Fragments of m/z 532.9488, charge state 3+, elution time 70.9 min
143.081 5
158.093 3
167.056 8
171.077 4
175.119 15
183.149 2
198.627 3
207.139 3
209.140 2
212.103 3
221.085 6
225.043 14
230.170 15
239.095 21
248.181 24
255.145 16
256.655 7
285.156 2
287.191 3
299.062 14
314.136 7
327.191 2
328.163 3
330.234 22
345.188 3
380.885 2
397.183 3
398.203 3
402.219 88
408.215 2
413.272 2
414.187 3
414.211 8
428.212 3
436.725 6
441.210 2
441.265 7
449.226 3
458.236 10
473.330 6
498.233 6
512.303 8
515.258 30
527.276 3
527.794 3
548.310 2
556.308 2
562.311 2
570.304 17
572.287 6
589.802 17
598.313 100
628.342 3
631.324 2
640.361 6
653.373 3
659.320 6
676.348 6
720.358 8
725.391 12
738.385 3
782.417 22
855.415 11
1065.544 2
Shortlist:
#1 (tmt)-GDP(ox)GSRGPIGP(ox)P(ox)GR, more likely than not
Ions assigned: 598.313 y12^2+; 402.219 b2; 782.417 y8; 570.304 b10^2+; 589.802 y12-NH3^2+; 230.170 tag ion; 175.119 y1; 725.391 y7; 855.415 b7-NH3; 458.236 y4; 414.211 P(ox)GSR internal; 498.233 y5-NH3; 572.287 b4; 659.320 b5; 436.725 b7^2+; 143.081 P(ox)G-CO internal; 171.077 P(ox)G internal; 158.093 y1-NH3; 287.191 b1; 345.188 y3; 628.342 y6; 428.212 b7-NH3^2+; 328.163 y3-NH3; 527.276 precursor-NH3^3+; 1065.544 b9-NH3; 441.210 y4-NH3; 408.215 b6^2+; 631.324 a5

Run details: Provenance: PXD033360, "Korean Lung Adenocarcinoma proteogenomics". The sample analysed here came from Homo sapiens. The sample: material: lung tissue; clinical group: never-smoker lung adenocarcinoma without EGFR or ALK alteration; extract: tryptic peptides, high-pH reversed-phase fraction, global proteome; fraction: 20. The proteins had been digested by trypsin. Recorded with HCD fragmentation (instrument: Q Exactive).